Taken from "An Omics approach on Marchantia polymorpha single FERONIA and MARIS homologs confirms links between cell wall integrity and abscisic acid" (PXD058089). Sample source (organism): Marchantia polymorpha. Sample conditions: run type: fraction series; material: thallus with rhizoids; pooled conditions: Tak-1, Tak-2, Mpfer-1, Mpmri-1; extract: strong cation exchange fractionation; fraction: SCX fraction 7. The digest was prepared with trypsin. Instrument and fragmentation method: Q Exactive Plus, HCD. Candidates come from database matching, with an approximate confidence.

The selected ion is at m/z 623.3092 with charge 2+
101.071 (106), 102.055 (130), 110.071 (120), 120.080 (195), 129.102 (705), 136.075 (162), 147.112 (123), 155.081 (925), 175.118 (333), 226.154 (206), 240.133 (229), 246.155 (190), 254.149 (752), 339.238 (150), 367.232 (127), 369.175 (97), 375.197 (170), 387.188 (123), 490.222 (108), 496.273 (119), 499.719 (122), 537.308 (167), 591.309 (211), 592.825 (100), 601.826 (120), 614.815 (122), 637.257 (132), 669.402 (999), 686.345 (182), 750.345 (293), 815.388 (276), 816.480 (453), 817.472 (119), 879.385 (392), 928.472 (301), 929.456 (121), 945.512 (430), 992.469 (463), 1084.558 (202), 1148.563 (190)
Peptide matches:
1. PGVLELM(ox)DEAR - 99%
PTMs: oxidation on M7; Monoisotopic mass: 1244.6071 Da; Explained intensity: 56%; Backbone bonds with an ion: 10 of 10; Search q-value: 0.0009; Observed mass: 1244.604 Da
Peak assignments: y1+ +R (175.12), y2+ +A (246.16), y3+ +E (375.20), y4+ +D (490.22), y5+ +M(ox) (637.26), y6+ +L (750.35), y7+ +E (879.39), y8+ +L (992.47), y10+ +GV (1148.56), b2+ +PG (155.08), b3+ +V (254.15), b4+ +L (367.23), b5+ +E (496.27), y6-CH4SO+ (686.35), y7-CH4SO+ (815.39), y8-CH4SO+ (928.47), y10-CH4SO+ (1084.56), a3+ (226.15), a4+ (339.24), precursor-CH4SO++ (591.31), E immonium (102.06)